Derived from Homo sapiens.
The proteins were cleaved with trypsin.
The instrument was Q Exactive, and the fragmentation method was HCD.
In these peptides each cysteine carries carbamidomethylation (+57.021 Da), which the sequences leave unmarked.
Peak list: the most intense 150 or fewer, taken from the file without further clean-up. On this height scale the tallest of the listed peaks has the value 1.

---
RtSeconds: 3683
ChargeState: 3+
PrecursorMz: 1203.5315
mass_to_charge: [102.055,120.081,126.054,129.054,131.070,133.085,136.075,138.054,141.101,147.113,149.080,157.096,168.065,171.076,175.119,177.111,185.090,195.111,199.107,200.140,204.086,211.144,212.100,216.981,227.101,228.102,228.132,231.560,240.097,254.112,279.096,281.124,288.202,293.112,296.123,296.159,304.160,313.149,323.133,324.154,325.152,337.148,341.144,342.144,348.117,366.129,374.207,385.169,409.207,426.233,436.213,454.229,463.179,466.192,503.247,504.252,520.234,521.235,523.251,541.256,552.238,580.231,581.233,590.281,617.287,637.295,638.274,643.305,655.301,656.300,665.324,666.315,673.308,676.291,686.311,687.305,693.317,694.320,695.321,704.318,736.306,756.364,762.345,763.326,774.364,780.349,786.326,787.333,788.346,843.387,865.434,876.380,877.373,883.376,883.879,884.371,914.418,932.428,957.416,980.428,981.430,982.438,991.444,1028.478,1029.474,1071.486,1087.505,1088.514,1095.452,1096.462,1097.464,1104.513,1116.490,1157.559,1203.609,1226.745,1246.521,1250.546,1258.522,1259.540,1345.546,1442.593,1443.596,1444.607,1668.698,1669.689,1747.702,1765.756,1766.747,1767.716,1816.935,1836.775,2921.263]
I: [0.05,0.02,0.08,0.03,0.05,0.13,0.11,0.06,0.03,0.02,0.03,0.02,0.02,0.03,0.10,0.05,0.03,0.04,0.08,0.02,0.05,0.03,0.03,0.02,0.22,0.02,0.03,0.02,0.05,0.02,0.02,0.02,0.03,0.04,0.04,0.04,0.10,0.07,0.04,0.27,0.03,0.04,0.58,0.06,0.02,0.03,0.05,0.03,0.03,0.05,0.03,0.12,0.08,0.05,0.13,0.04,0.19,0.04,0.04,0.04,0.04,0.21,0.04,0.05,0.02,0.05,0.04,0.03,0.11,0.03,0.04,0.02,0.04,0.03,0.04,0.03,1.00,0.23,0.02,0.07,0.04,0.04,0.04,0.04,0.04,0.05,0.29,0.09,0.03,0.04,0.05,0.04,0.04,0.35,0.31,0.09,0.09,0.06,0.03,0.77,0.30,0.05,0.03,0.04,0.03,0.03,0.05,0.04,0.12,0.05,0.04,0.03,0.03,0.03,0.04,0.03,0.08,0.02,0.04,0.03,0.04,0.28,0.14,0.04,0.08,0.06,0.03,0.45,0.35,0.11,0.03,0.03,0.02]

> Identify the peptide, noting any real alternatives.
[Gln->pyro-Glu]-QQPENISNPLYESTTSAPPEPSYDPFTDSEER
Certainty: firm, 99%

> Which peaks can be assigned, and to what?
mz,ion
102.055,immonium E
120.081,immonium F
136.075,immonium Y
157.096,int. PS-CO
175.119,y1
185.090,int. PS
195.111,int. PP
199.107,int. PE-CO
200.140,int. NI-CO
211.144,int. PL
212.100,a2
227.101,int. PE
228.102,int. PE isotope
228.132,int. NI
240.097,b2
279.096,int. YD
293.112,int. YE
304.160,y2
323.133,int. PEN-H2O
324.154,int. PPE
337.148,b3
341.144,int. PEN
342.144,int. PEN isotope
348.117,int. SYD-H2O
366.129,int. SYD
374.207,int. PLY
454.229,int. PENI
463.179,int. PSYD
466.192,b4
503.247,int. PLYE
504.252,int. PLYE isotope
520.234,y4
521.235,y4 isotope
541.256,int. PENIS
552.238,a5
580.231,b5
581.233,b5 isotope
590.281,int. PLYES
655.301,int. PENISN
656.300,int. PENISN isotope
665.324,a6
676.291,b6-NH3
693.317,b6
694.320,b6 isotope
695.321,b6 2nd isotope
736.306,y6
762.345,b7-H2O
763.326,b7-NH3
780.349,b7
786.326,y13^2
876.380,b8-H2O
883.376,y7
980.428,y8
981.430,y8 isotope
982.438,y8 2nd isotope
991.444,b9
1087.505,b10-NH3
1088.514,b10-NH3 isotope
1095.452,y9
1096.462,y9 isotope
1097.464,y9 2nd isotope
1258.522,y10
1345.546,y11
1442.593,y12
1443.596,y12 isotope
1444.607,y12 2nd isotope
1668.698,y14
1669.689,y14 isotope
1765.756,y15
1766.747,y15 isotope
1836.775,y16

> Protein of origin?
Stabilin-2 (STAB2, Q8WWQ8), residues 2509 to 2540.

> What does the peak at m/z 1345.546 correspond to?
The peak at m/z 1345.546 belongs to y11, i.e. the last 11 residues (SYDPFTDSEER), charge 1+.

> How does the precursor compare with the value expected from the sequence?
Expected m/z 1203.5323; deviation -0.7 ppm.